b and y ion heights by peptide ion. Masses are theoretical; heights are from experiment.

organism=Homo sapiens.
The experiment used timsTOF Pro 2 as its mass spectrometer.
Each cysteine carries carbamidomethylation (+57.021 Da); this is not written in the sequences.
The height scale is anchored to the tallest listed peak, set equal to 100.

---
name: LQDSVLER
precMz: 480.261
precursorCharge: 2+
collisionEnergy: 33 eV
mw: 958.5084
productMz: [357.177, 417.246, 603.346, 656.361, 718.373, 846.432]
i: [90, 66, 7, 36, 77, 100]
annotation: ["b3", "y3", "y5", "b6", "y6", "y7"]

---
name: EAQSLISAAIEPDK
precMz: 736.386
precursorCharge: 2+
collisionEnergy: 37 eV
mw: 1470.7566
productMz: [262.140, 329.146, 359.193, 416.178, 488.235, 529.262, 601.319, 642.346, 672.356, 729.378, 743.393, 830.425, 871.452, 943.509, 1056.594, 1143.626, 1271.684]
i: [42, 32, 100, 24, 39, 86, 9, 28, 28, 22, 25, 67, 20, 44, 5, 4, 18]
annotation: ["y2", "b3", "y3", "b4", "y4", "b5", "y5", "b6", "y6", "b7", "y7", "y8", "b9", "y9", "y10", "y11", "y12"]

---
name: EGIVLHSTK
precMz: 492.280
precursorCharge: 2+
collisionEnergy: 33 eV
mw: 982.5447
productMz: [335.193, 472.251, 585.336, 684.404, 854.509]
i: [77, 58, 100, 50, 66]
annotation: ["y3", "y4", "y5", "y6", "y8"]

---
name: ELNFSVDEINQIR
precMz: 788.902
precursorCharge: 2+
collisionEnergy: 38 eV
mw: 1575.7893
productMz: [357.177, 504.245, 643.389, 772.431, 887.458, 986.527, 1073.559]
i: [100, 48, 62, 44, 60, 68, 60]
annotation: ["b3", "b4", "y5", "y6", "y7", "y8", "y9"]

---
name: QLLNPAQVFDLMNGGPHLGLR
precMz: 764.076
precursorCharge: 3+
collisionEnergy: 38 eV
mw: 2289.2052
productMz: [242.150, 345.224, 458.309, 640.332, 692.420, 713.867, 763.401, 806.463, 864.494, 911.475, 920.506, 968.497, 973.501, 1011.562, 1051.547, 1081.581, 1164.631, 1279.658, 1525.794]
i: [74, 17, 17, 28, 61, 100, 60, 64, 64, 67, 7, 31, 38, 79, 54, 31, 40, 40, 30]
annotation: ["b2", "y3", "y4", "y12^2+", "y6", "y13^2+", "y14^2+", "y8", "b8", "y17^2+", "y9", "y18^2+", "b18^2+", "b9", "y10", "y20^2+", "y11", "y12", "y14"]

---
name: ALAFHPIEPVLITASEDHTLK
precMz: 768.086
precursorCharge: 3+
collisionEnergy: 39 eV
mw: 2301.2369
productMz: [260.197, 403.234, 415.206, 440.240, 450.725, 488.766, 501.249, 538.300, 540.293, 557.791, 594.842, 613.330, 637.346, 701.908, 712.393, 742.373, 750.430, 829.405, 879.472, 881.983, 900.442, 976.525, 1001.490, 1022.031, 1075.594, 1078.573, 1114.574, 1188.678, 1227.658, 1301.762]
i: [51, 30, 72, 47, 46, 47, 36, 48, 44, 57, 59, 30, 27, 43, 38, 65, 31, 30, 34, 37, 45, 27, 100, 43, 78, 16, 46, 38, 28, 12]
annotation: ["y2", "b4", "y7^2+", "b8^2+", "y8^2+", "b9^2+", "y9^2+", "b10^2+", "b5", "y10^2+", "b11^2+", "y5", "b6", "b13^2+", "y13^2+", "y6", "b7", "y7", "b8", "y16^2+", "y8", "b9", "y9", "b19^2+", "b10", "b20^2+", "y10", "b11", "y11", "b12"]